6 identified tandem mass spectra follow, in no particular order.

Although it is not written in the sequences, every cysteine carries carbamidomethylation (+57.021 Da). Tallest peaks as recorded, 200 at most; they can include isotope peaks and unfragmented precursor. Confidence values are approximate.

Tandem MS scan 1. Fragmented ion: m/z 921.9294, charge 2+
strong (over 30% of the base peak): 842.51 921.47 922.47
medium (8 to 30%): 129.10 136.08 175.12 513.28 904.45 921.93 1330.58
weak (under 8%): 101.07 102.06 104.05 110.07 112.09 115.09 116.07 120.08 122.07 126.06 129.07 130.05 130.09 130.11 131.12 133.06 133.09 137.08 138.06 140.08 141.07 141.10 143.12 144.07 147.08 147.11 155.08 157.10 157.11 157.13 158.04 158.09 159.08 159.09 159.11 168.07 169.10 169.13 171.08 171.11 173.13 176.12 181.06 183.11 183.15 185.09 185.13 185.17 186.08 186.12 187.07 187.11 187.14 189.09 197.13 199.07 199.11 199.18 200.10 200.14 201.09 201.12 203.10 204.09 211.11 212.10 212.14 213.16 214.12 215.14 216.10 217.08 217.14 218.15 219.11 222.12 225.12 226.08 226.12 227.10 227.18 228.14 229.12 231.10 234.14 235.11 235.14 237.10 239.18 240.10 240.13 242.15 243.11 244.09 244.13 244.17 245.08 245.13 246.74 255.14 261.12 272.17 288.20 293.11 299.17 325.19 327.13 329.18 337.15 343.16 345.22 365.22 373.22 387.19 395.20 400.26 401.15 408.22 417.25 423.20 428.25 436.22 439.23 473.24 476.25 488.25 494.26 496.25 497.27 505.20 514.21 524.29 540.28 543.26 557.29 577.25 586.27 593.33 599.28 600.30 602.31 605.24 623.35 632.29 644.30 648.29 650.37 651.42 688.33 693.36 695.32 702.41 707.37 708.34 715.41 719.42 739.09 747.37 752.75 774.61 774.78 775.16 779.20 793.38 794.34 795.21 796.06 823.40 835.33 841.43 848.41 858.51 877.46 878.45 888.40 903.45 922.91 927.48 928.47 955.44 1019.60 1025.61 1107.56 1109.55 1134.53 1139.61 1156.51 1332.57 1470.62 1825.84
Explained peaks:
y1 175.12
y2 272.17
y3 373.22
y4 488.25
y6 688.33
y8 888.40
y12 1330.58
b4 513.28
b8 955.44
b13 1470.62
y1-H2O 157.11
y1-NH3 158.09
y2-NH3 255.14
y5-H2O 599.28
b4-NH3 496.25
b6-H2O 693.36
b7-NH3 823.40
precursor²⁺ 921.93
Imm-Q 101.07
Imm-E 102.06
Imm-R-NH3 112.09
y1 M+1 176.12
Peptide call: RIQDPTEDAEAEDTPR
Assignment confidence: highly likely, 90%
Formula: C74H119N23O32 | Precursor error: +2.8 ppm | Share of listed intensity explained: 15% | Cleavages seen: 7 of 15 | Protein's organism: Homo sapiens | Order not shown by the fragments: R1-D4, P5-D8, A9-E10, A11-E12

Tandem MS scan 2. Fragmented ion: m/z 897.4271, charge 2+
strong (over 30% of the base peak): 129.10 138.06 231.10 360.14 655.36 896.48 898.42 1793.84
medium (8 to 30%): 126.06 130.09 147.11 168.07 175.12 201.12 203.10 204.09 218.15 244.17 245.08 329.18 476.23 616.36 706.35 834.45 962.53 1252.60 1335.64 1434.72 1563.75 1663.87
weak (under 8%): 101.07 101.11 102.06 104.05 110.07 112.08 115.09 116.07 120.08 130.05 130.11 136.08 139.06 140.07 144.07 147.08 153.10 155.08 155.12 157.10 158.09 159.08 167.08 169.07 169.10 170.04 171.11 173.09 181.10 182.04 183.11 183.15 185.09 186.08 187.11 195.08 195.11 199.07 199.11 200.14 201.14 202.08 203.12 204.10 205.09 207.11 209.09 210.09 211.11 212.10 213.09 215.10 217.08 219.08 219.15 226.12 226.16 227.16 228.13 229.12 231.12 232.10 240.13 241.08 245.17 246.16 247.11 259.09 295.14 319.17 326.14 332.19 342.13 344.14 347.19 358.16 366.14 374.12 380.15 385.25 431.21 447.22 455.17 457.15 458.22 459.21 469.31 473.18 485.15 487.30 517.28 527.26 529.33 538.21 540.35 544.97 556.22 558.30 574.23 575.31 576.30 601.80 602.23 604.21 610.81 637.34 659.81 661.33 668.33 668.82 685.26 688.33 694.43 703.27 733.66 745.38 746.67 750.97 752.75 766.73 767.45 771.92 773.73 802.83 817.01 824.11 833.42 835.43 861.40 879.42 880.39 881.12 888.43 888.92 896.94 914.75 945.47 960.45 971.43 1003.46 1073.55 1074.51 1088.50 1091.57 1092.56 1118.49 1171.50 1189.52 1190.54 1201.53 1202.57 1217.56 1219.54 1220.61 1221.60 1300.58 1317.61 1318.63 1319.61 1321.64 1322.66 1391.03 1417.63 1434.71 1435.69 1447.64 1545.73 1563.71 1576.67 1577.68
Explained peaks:
y1 147.11
y2 218.15
y3 347.19
y4 476.23
y5 575.31
y6 706.35
y7 834.45
y8 962.53
y9 1091.57
y10 1220.61
y10²⁺ 610.81
y11 1335.64
y11²⁺ 668.33
y12 1434.72
y13 1563.75
b2 231.10
b3 360.14
b4 459.21
b5 574.23
b6 703.27
b9 1088.50
b10 1219.54
b11 1318.63
b11²⁺ 659.81
b12 1447.64
y1-H2O 129.10
y1-NH3 130.09
y2-H2O 200.14
y2-NH3 201.12
y3-H2O 329.18
y4-H2O 458.22
y6-H2O 688.33
y9-H2O 1073.55
y10-H2O²⁺ 601.80
y11-H2O 1317.61
y13-H2O 1545.73
b2-H2O 213.09
b3-H2O 342.13
b5-H2O 556.22
b6-H2O 685.26
b10-H2O 1201.53
a2 203.10
precursor-H2O²⁺ 888.43
precursor-NH3²⁺ 888.92
precursor 1793.84
internal VD-CO 187.11
internal MV-CO 203.12
internal EV-H2O 211.11
internal VD 215.10
internal DE-CO 217.08
internal EV 229.12
internal MV 231.12
internal EE-H2O 241.08
internal DE 245.08
internal EE 259.09
internal EVD-H2O 326.14
internal EVD 344.14
internal EEV 358.16
internal DEE 374.12
internal EEVD 473.18
internal KKMV 487.30
internal EKKM 517.28
Imm-K 101.11
Imm-E 102.06
Imm-M 104.05
y1-H2O M+1 130.11
y2-H2O M+1 201.14
a2 M+1 204.10
y2 M+1 219.15
b2 M+1 232.10
y11²⁺ M+1 668.82
Peptide call: TEEVDEEKKMVEEAK
Assignment confidence: almost certain, 99%
Formula: C74H124N18O31S | Precursor error: -0.2 ppm | Share of listed intensity explained: 55% | Cleavages seen: 13 of 14 | Protein's organism: Homo sapiens | Order not shown by the fragments: T1-E2

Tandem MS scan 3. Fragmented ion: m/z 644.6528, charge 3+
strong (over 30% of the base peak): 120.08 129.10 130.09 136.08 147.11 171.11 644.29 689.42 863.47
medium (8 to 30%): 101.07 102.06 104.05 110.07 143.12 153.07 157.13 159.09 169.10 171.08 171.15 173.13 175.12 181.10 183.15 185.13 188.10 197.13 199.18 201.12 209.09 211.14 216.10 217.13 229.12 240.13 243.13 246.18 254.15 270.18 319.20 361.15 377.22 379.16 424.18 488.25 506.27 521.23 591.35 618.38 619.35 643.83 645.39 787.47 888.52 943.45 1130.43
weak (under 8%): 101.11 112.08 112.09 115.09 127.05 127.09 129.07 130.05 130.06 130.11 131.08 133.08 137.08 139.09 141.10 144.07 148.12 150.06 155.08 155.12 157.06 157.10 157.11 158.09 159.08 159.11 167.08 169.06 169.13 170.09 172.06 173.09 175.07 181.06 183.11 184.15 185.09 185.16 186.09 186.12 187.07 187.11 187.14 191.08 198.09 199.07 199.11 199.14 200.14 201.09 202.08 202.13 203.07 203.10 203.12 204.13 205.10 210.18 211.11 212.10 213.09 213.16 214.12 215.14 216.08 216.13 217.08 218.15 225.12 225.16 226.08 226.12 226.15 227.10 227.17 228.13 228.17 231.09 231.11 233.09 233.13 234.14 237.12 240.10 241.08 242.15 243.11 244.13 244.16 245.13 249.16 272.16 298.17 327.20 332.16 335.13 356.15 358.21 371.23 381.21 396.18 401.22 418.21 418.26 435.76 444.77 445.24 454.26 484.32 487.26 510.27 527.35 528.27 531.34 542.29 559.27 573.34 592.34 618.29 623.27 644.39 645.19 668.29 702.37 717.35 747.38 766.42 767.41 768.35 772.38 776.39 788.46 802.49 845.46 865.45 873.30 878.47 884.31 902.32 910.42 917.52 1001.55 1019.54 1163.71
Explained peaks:
y1 147.11
y2 218.15
y3 319.20
y4 418.26
y5 531.34
y6 618.38
y7 689.42
y8 802.49
y9 917.52
b8 902.32
b10 1130.43
y1-H2O 129.10
y1-NH3 130.09
y2-H2O 200.14
y2-NH3 201.12
b2-H2O 240.13
b3-H2O²⁺ 169.10
b4-NH3²⁺ 227.10
b8-H2O 884.31
a1 102.06
a3 327.20
Imm-K 101.11
y1 M+1 148.12
y2-NH3 M+1 202.13
Peptide call: EKPDSDDDLDIASLVTAK
Assignment confidence: highly likely, 90%
Formula: C81H134N20O34 | Precursor error: -0.3 ppm | Share of listed intensity explained: 22% | Cleavages seen: 10 of 17 | Protein's organism: Homo sapiens | Order not shown by the fragments: E1-D8

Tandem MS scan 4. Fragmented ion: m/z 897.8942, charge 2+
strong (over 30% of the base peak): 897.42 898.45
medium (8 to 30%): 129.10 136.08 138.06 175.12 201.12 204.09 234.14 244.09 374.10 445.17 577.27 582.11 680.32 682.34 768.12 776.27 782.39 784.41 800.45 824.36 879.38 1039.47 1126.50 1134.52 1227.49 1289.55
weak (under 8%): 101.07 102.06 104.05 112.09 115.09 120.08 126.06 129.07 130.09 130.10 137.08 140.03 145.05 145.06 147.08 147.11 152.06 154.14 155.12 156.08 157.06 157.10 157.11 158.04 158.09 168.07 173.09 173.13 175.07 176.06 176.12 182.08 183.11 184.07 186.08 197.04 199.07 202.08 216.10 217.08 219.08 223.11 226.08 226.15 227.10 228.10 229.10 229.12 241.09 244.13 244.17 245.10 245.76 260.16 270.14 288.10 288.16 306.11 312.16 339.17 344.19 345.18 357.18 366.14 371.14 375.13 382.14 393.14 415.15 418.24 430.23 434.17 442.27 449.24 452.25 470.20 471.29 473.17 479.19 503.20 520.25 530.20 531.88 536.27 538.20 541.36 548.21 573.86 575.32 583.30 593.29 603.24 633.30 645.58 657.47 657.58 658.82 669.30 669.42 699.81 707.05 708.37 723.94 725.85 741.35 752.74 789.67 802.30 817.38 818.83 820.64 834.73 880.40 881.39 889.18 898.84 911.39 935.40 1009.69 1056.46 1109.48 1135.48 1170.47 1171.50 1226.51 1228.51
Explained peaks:
y1 147.11
y2 234.14
y4 449.24
y5 536.27
y6 593.29
y7 680.32
y9 824.36
y11 1039.47
y12 1126.50
y13 1289.55
b2 201.12
b3 288.16
b6 669.30
y1-H2O 129.10
y1-NH3 130.09
y3-H2O 344.19
y3-NH3 345.18
y10-NH3 935.40
y12-NH3 1109.48
b2-H2O 183.11
b3-H2O 270.14
b4-H2O 357.18
a2 173.13
a3 260.16
internal SSM-H2O 288.10
internal SSM 306.11
internal SSSM 393.14
Imm-Q 101.07
Imm-M 104.05
Imm-Y 136.08
Imm-Y M+1 137.08
Peptide call: LSSSMYSSQGSSGSSQSK
Assignment confidence: almost certain, 99%
Formula: C70H115N21O32S | Precursor error: +0.0 ppm | Share of listed intensity explained: 24% | Cleavages seen: 12 of 17 | Protein's organism: Homo sapiens | Order not shown by the fragments: L1-S2, S4-M5, S8-Q9, G10-S11, S15-Q16

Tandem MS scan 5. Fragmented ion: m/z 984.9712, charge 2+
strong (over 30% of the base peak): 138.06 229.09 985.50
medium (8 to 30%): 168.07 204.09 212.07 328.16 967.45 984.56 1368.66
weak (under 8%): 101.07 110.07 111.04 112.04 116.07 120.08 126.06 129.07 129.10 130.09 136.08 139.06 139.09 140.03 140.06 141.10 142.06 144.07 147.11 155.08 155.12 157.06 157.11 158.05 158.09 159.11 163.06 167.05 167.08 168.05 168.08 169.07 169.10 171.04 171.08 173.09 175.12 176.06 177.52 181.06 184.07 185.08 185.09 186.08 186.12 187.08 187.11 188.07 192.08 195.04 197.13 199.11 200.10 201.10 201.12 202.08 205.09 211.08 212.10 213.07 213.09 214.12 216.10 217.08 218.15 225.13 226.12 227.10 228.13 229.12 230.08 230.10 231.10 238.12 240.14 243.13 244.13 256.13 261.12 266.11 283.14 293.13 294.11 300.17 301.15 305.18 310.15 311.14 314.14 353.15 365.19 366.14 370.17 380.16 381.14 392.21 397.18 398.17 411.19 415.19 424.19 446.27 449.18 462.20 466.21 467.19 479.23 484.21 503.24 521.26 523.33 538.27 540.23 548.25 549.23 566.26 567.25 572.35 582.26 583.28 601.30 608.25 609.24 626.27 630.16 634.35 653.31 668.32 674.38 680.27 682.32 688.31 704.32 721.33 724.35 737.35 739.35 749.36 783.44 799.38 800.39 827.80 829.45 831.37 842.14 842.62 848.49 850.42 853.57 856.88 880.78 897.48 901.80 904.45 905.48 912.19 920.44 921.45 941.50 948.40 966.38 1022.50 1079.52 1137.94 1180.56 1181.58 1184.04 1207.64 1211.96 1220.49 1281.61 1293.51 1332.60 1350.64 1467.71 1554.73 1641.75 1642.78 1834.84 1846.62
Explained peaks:
y1 147.11
y2 218.15
y3 305.18
y4 392.21
y5 521.26
y6 634.35
y7 749.36
y8 850.42
y9 921.45
y10 1022.50
y11 1079.52
y12 1180.56
y13 1281.61
y14 1368.66
y15 1467.71
y16 1554.73
b2 229.09
b3 328.16
b4 415.19
b6 601.30
y1-H2O 129.10
y1-NH3 130.09
y2-NH3 201.12
y5-H2O 503.24
y14-H2O 1350.64
b2-H2O 211.08
b2-NH3 212.07
b3-H2O 310.15
b3-NH3 311.14
b4-H2O 397.18
b4-NH3 398.17
b5-H2O 484.21
b6-H2O 583.28
a2 201.10
a3 300.17
internal TA-H2O 155.08
internal VS-CO 159.11
internal VS-H2O 169.10
internal TA 173.09
internal NV-CO 186.12
internal VS 187.11
internal NV 214.12
internal TD 217.08
internal LE-H2O 225.13
internal DL 229.12
internal LE 243.13
internal NVS-H2O 283.14
internal NVS 301.15
b2-NH3 M+1 213.07
b2 M+1 230.10
b2 M+2 231.10
y12 M+1 1181.58
Peptide call: NNVSSVSTTGTATDLESSAK
Assignment confidence: almost certain, 99%
Formula: C78H133N23O36 | Precursor error: -0.3 ppm | Share of listed intensity explained: 33% | Cleavages seen: 18 of 19 | Protein's organism: Homo sapiens | Order not shown by the fragments: none

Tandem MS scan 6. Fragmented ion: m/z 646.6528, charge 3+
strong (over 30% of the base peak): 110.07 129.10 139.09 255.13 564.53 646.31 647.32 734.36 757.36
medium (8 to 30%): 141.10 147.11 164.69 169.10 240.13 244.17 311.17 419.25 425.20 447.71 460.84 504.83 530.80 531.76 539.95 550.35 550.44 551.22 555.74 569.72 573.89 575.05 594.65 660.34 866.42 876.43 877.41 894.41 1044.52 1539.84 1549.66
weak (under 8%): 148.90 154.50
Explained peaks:
y1 147.11
y8 734.36
y10 876.43
y12 1044.52
b7 757.36
b8 894.41
b8²⁺ 447.71
b10²⁺ 531.76
y1-H2O 129.10
a8 866.42
internal PAA 240.13
internal PAAA 311.17
Imm-H 110.07
Peptide call: REQASANHPAAAPSTGSSAK
Assignment confidence: highly likely, 90%
Formula: C78H128N28O30 | Precursor error: +0.8 ppm | Share of listed intensity explained: 43% | Cleavages seen: 5 of 19 | Protein's organism: Homo sapiens | Order not shown by the fragments: R1-N7, P9-A10, P13-A19

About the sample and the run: Taxonomy: Homo sapiens. Proteins were cut into peptides with trypsin. Spectra from Q Exactive. Processing: isotope clusters collapsed and converted to charge 1; other peaks left as measured.